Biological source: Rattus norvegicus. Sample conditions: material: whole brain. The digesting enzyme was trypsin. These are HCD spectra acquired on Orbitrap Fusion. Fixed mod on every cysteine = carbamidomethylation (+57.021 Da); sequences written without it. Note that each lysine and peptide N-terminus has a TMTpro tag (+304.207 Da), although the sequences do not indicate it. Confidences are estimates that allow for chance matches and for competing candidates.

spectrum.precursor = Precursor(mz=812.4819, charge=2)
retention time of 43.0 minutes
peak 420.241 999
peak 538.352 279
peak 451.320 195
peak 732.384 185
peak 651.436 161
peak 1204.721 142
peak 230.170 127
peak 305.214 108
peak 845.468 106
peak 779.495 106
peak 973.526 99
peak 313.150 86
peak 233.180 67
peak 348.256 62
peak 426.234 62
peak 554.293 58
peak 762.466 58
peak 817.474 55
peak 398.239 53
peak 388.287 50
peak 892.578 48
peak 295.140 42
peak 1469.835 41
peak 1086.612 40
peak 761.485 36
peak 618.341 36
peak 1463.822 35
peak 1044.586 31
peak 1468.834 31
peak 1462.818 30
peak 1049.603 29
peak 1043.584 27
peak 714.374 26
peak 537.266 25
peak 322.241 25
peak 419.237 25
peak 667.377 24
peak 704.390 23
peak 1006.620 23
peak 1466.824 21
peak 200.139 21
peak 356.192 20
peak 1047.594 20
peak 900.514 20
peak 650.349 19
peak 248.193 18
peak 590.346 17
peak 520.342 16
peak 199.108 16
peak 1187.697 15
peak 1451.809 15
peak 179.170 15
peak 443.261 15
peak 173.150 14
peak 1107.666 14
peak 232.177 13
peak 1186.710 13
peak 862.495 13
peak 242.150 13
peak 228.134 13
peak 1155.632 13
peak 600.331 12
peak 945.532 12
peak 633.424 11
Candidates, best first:
1. DPTNIQLSK - secure, 99%
Intensity explained: 79%
Backbone bonds with an ion: 8 of 8
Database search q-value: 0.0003
Interpreted peaks: [(451.320, "y1+"), (538.352, "y2+"), (651.436, "y3+"), (779.495, "y4+"), (892.578, "y5+"), (1006.620, "y6+"), (1107.666, "y7+"), (1204.721, "y8+"), (420.241, "b1+"), (618.341, "b3+"), (732.384, "b4+"), (845.468, "b5+"), (973.526, "b6+"), (1086.612, "b7+"), (520.342, "y2-H2O+"), (633.424, "y3-H2O+"), (761.485, "y4-H2O+"), (762.466, "y4-NH3+"), (1186.710, "y8-H2O+"), (1187.697, "y8-NH3+"), (600.331, "b3-H2O+"), (714.374, "b4-H2O+"), (1155.632, "b8-H2O+"), (590.346, "a3+"), (704.390, "a4+"), (817.474, "a5+"), (945.532, "a6+"), (199.108, "int. PT"), (200.139, "int. NI-CO"), (228.134, "int. NI"), (242.150, "int. IQ"), (295.140, "int. PTN-H2O"), (313.150, "int. PTN"), (356.192, "int. NIQ"), (426.234, "int. PTNI"), (554.293, "int. PTNIQ"), (667.377, "int. PTNIQL"), (305.214, "intact tag")]